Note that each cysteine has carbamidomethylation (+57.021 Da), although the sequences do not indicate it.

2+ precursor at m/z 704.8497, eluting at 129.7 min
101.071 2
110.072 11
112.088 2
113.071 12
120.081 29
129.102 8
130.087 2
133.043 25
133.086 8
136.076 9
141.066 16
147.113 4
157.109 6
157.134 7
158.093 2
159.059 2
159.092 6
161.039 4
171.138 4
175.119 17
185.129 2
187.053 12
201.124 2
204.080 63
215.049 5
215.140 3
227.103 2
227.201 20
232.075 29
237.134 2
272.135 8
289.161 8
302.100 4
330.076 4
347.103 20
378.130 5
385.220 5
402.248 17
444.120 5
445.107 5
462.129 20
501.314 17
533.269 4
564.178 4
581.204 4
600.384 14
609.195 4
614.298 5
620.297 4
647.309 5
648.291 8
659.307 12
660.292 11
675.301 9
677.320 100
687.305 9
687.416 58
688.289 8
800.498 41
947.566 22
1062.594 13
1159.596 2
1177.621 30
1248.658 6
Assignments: 204.080 (a2) | 687.416 (y6) | 800.498 (y7) | 1177.621 (y10) | 120.081 (F immonium) | 232.075 (b2) | 133.043 (a1) | 947.566 (y8) | 462.129 (b4) | 347.103 (b3) | 175.119 (y1) | 501.314 (y4) | 402.248 (y3) | 600.384 (y5) | 1062.594 (y9) | 272.135 (y2-NH3) | 289.161 (y2) | 1248.658 (y11) | 157.109 (y1-H2O) | 444.120 (b4-H2O) | 378.130 (internal DDF) | 385.220 (y3-NH3) | 581.204 (a5) | 302.100 (internal ADD) | 609.195 (b5) | 201.124 (internal LS) | 112.088 (R-NH3 immonium) | 158.093 (y1-NH3)
Top hit: CADDFLSVVLNR
Confidence: high
Competing matches: none close
Elemental formula: C60H97N17O20S; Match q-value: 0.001; Specificity: one end was not made by the enzyme

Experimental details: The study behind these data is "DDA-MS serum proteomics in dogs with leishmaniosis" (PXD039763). Sample species: Canis lupus familiaris. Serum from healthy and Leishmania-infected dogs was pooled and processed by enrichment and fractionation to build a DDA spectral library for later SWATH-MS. Recorded for this sample: material: serum; extract: SCX elution 100 mM NH4HCO3. Peptides were produced with trypsin as the protease. Data were collected on Q Exactive.